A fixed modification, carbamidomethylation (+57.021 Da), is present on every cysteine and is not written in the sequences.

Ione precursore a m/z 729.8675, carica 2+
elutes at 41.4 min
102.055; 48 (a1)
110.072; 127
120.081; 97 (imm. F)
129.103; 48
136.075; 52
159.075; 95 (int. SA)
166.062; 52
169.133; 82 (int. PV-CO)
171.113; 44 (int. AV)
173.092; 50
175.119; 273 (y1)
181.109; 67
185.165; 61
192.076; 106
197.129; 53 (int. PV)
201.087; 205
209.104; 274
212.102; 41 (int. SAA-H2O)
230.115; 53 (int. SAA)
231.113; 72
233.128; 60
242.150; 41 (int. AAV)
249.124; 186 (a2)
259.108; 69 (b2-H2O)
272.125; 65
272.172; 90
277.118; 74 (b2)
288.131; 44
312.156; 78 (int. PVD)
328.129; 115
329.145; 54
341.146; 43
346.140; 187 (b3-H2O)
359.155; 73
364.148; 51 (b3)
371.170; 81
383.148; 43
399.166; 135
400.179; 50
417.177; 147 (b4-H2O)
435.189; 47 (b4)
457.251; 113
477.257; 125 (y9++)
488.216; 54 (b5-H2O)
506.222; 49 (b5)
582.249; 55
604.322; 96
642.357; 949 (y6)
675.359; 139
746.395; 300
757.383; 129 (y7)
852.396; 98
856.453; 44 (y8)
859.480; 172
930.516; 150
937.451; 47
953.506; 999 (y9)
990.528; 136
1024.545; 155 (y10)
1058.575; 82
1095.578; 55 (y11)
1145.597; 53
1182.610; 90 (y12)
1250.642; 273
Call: EFSAAPVDPAAVER
Probability: 99%
Molecular formula: C64H99N17O22; Theoretical neutral mass: 1457.7151 Da; Precursor error: +3.7 ppm; Cleavages seen: 8 of 13; Observed mass: 1457.720 Da

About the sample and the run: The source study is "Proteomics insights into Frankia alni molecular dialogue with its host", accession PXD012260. Sample source (organism): Frankia alni ACN14a. Experimental condition: strain: ACN14a. The protease used was trypsin. The instrument in this experiment was Q Exactive.